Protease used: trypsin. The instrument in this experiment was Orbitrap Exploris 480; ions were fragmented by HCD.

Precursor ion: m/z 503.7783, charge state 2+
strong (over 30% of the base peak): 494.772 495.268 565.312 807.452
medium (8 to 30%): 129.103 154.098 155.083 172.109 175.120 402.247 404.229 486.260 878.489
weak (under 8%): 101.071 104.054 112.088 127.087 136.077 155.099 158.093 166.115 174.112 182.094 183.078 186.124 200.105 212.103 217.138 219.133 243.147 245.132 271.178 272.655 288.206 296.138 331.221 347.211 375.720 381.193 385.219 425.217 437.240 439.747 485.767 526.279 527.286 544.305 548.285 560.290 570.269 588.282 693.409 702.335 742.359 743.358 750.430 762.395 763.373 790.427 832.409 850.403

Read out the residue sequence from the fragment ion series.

The precursor's neutral mass is 1005.542 Da, given m/z 503.7783 and charge 2+.

y ladder, starting at 19.018 for water plus a proton, read from the C-terminus:
y1 175.120: +156.102 = R
y2 288.206: +113.086 = L/I
y3 402.247: +114.041 = N
y4 565.312: +163.065 = Y
y5 693.409: +128.097 = K
y6 750.430: +57.021 = G
y7 807.452: +57.022 = G
y8 878.489: +71.037 = A
MH+ minus the last y ion: 128.06 = Q

Match = QAGGKYNLR, mass (calc.) = 1005.536 Da. Note that the steps do not separate L from I.

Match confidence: high
Fragment annotation: y(1) (175.120), y(2) (288.206), y(3) (402.247), y(4) (565.312), y(5) (693.409), y(5)^2+ (347.211), y(6) (750.430), y(6)^2+ (375.720), y(7) (807.452), y(7)^2+ (404.229), y(8) (878.489), y(8)^2+ (439.747), b(2) (200.105), y(1)-NH3 (158.093), y(2)-NH3 (271.178), y(3)-NH3 (385.219), y(4)-NH3 (548.285), y(7)-NH3 (790.427), b(2)-H2O (182.094), b(2)-NH3 (183.078), b(4)-H2O (296.138), b(5)-NH3 (425.217), b(6)-NH3 (588.282), a(1) (101.071), a(2) (172.109), precursor-H2O^2+ (494.772), precursor-NH3^2+ (495.268), internal GK (186.124), internal GGK (243.147), imm(R-NH3) (112.088), imm(Y) (136.077)